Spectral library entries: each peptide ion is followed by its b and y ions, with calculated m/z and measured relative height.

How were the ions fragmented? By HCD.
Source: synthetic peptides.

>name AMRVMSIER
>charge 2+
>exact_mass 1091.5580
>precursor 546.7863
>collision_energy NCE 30
175.119 = 100 <y1>
203.085 = 11 <b2>
304.162 = 4 <y2>
359.186 = 20 <b3>
417.246 = 4 <y3>
445.747 = 10 <y7 2+>
504.278 = 16 <y4>
511.268 = 18 <y8 2+>
589.295 = 9 <b5>
635.318 = 43 <y5>
676.327 = 17 <b6>
734.387 = 44 <y6>
789.411 = 26 <b7>
918.454 = 60 <b8>
//

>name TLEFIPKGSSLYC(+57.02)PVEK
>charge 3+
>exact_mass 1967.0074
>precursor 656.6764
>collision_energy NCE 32
147.113 = 9 <y1>
215.139 = 51 <b2>
276.155 = 11 <y2>
344.182 = 15 <b3>
375.224 = 1 <y3>
398.189 = 1 <y6 2+>
472.277 = 32 <y4>
491.250 = 4 <b4>
604.334 = 1 <b5>
632.307 = 18 <y5>
634.321 = 13 <y11 2+>
682.848 = 100 <y12 2+>
739.390 = 11 <y13 2+>
795.371 = 20 <y6>
812.924 = 11 <y14 2+>
877.445 = 31 <y15 2+>
908.455 = 5 <y7>
995.487 = 7 <y8>
1060.567 = 1 <b10>
1082.519 = 6 <y9>
1139.540 = 26 <y10>
1267.635 = 3 <y11>
1364.688 = 26 <y12>
//

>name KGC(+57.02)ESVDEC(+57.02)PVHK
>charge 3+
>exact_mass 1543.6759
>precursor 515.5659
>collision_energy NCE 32
147.113 = 16 <y1>
186.124 = 2 <b2>
238.102 = 1 <b4 2+>
240.650 = 13 <y4 2+>
281.618 = 9 <b5 2+>
284.172 = 52 <y2>
320.665 = 15 <y5 2+>
331.152 = 2 <b6 2+>
346.154 = 7 <b3>
383.240 = 8 <y3>
385.187 = 7 <y6 2+>
388.666 = 3 <b7 2+>
442.700 = 15 <y7 2+>
475.197 = 19 <b4>
480.293 = 100 <y4>
492.234 = 1 <y8 2+>
533.202 = 3 <b9 2+>
535.750 = 1 <y9 2+>
562.229 = 63 <b5>
640.324 = 40 <y5>
661.297 = 41 <b6>
680.287 = 2 <y11 2+>
699.792 = 4 <b12 2+>
708.798 = 8 <y12 2+>
769.366 = 24 <y6>
776.324 = 62 <b7>
884.393 = 59 <y7>
905.367 = 36 <b8>
983.461 = 4 <y8>
1065.398 = 7 <b9>
1070.494 = 3 <y9>
1199.536 = 1 <y10>
1261.519 = 5 <b11>
//

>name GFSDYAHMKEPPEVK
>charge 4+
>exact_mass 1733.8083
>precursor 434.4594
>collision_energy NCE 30
147.113 = 43 <y1>
205.097 = 23 <b2>
246.181 = 50 <y2>
285.168 = 32 <y5 2+>
375.224 = 3 <y3>
413.737 = 3 <y7 2+>
472.277 = 43 <y4>
481.903 = 3 <y12 3+>
510.913 = 15 <y13 3+>
530.242 = 9 <b14 3+>
547.787 = 41 <y9 2+>
569.329 = 100 <y5>
583.305 = 36 <y10 2+>
664.837 = 66 <y11 2+>
698.372 = 14 <y6>
722.350 = 34 <y12 2+>
826.467 = 18 <y7>
957.507 = 21 <y8>
1094.566 = 3 <y9>
//

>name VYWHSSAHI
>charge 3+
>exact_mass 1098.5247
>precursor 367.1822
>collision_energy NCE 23
132.102 = 42 <y1>
263.139 = 9 <b2>
269.161 = 13 <y2>
326.164 = 67 <y6 2+>
419.204 = 75 <y7 2+>
500.735 = 100 <y8 2+>
514.262 = 38 <y5>
651.321 = 39 <y6>
//